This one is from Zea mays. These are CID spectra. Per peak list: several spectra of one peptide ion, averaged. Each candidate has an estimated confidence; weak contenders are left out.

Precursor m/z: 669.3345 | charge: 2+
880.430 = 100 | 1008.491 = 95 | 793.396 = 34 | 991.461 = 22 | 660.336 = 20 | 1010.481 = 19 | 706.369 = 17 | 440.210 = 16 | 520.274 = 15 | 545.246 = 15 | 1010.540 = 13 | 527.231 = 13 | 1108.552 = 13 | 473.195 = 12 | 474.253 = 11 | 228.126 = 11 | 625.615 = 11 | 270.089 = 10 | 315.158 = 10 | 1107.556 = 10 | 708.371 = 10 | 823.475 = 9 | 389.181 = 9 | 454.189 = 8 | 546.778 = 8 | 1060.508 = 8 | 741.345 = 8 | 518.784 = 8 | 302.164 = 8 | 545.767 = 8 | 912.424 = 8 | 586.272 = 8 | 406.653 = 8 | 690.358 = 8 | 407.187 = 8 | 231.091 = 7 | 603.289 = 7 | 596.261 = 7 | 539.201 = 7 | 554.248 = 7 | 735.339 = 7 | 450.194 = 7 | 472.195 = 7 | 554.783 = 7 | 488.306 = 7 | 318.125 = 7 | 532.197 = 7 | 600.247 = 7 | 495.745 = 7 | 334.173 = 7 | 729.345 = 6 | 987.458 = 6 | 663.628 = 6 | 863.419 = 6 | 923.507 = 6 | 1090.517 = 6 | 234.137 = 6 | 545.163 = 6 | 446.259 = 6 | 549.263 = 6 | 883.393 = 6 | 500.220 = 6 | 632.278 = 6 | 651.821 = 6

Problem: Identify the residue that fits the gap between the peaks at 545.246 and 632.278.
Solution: Gap: 87.032 | Match: serine (S) | Residue mass: 87.032

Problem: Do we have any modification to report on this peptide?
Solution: Negative.

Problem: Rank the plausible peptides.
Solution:
* ETVQSSSVLEMK (near certain, 99%)

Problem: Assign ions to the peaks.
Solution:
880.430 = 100 [y8] | 1008.491 = 95 [y9] | 793.396 = 34 [y7] | 991.461 = 22 [y9-NH3] | 660.336 = 20 [unassigned] | 1010.481 = 19 [unassigned] | 706.369 = 17 [y6] | 440.210 = 16 [b4-H2O] | 520.274 = 15 [y4] | 545.246 = 15 [b5] | 1010.540 = 13 [unassigned] | 527.231 = 13 [b5-H2O] | 1108.552 = 13 [y10 M+1] | 473.195 = 12 [unassigned] | 474.253 = 11 [unassigned] | 228.126 = 11 [int VQ] | 625.615 = 11 [unassigned] | 270.089 = 10 [unassigned] | 315.158 = 10 [int VQS] | 1107.556 = 10 [y10] | 708.371 = 10 [unassigned] | 823.475 = 9 [unassigned] | 389.181 = 9 [y3-H2O] | 454.189 = 8 [unassigned] | 546.778 = 8 [unassigned] | 1060.508 = 8 [b10] | 741.345 = 8 [unassigned] | 518.784 = 8 [unassigned] | 302.164 = 8 [a3] | 545.767 = 8 [y10-NH3++] | 912.424 = 8 [unassigned] | 586.272 = 8 [unassigned] | 406.653 = 8 [unassigned] | 690.358 = 8 [unassigned] | 407.187 = 8 [y3] | 231.091 = 7 [b2] | 603.289 = 7 [unassigned] | 596.261 = 7 [unassigned] | 539.201 = 7 [unassigned] | 554.248 = 7 [unassigned] | 735.339 = 7 [unassigned] | 450.194 = 7 [unassigned] | 472.195 = 7 [unassigned] | 554.783 = 7 [unassigned] | 488.306 = 7 [unassigned] | 318.125 = 7 [unassigned] | 532.197 = 7 [unassigned] | 600.247 = 7 [unassigned] | 495.745 = 7 [y9-H2O++] | 334.173 = 7 [unassigned] | 729.345 = 6 [unassigned] | 987.458 = 6 [unassigned] | 663.628 = 6 [unassigned] | 863.419 = 6 [y8-NH3] | 923.507 = 6 [unassigned] | 1090.517 = 6 [y10-NH3] | 234.137 = 6 [unassigned] | 545.163 = 6 [unassigned] | 446.259 = 6 [unassigned] | 549.263 = 6 [unassigned] | 883.393 = 6 [unassigned] | 500.220 = 6 [unassigned] | 632.278 = 6 [b6] | 651.821 = 6 [unassigned]

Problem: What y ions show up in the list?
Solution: y3, y4, y6, y7, y8, y9 and y10.

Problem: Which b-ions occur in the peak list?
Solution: b2, b5, b6 and b10.

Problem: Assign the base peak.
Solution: The m/z 880.430 peak is y8, meaning the last 8 residues (SSSVLEMK), charge 1+.

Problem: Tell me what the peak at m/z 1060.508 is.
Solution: The identity of the m/z 1060.508 peak is b10: the first 10 residues (ETVQSSSVLE), charge 1+.